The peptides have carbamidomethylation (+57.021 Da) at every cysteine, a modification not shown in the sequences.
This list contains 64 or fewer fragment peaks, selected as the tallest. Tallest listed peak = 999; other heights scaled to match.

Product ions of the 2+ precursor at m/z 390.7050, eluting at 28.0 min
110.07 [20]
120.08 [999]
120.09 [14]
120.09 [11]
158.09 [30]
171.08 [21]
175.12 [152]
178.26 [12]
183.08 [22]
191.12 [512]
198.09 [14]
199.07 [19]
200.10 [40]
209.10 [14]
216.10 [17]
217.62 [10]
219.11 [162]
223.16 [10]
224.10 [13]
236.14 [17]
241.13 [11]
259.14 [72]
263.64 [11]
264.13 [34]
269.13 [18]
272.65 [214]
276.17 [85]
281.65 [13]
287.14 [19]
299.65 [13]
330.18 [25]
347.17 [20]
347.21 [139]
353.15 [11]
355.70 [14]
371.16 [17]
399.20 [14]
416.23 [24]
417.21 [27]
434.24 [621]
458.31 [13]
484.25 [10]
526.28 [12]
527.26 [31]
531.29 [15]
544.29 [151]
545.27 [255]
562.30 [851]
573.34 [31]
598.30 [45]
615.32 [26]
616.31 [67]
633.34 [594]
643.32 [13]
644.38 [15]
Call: FAQSATR, high
Modified residues: none
Chemical formula: C33H53N11O11
Share of listed intensity explained: 91%
Bond coverage: 6 of 6
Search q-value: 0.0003
Residues the ladder does not order: none
Fragment ions:
imm(F): 120.08
y1-NH3: 158.09
y1: 175.12
a2: 191.12
int. QS-H2O: 198.09
int. AQ: 200.10
int. QS: 216.10
y4 2+: 217.62
b2: 219.11
y2-NH3: 259.14
int. AQS-H2O: 269.13
y5-H2O 2+: 272.65
y2: 276.17
y5 2+: 281.65
int. AQS: 287.14
y3-NH3: 330.18
b3: 347.17
y3: 347.21
y4-H2O: 416.23
y4-NH3: 417.21
y4: 434.24
y5-H2O: 544.29
y5-NH3: 545.27
y5: 562.30
y6-H2O: 615.32
y6-NH3: 616.31
y6: 633.34

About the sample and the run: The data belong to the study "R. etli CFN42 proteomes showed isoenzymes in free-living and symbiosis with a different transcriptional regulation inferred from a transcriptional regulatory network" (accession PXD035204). Species: Rhizobium etli CFN 42. Conditions of this sample: strain: CFN42; material: bacteroids from root nodules; setting: symbiosis with Phaseolus vulgaris; time: 18 days post-inoculation. Protein cleavage by trypsin. Recorded with HCD fragmentation (instrument: LTQ).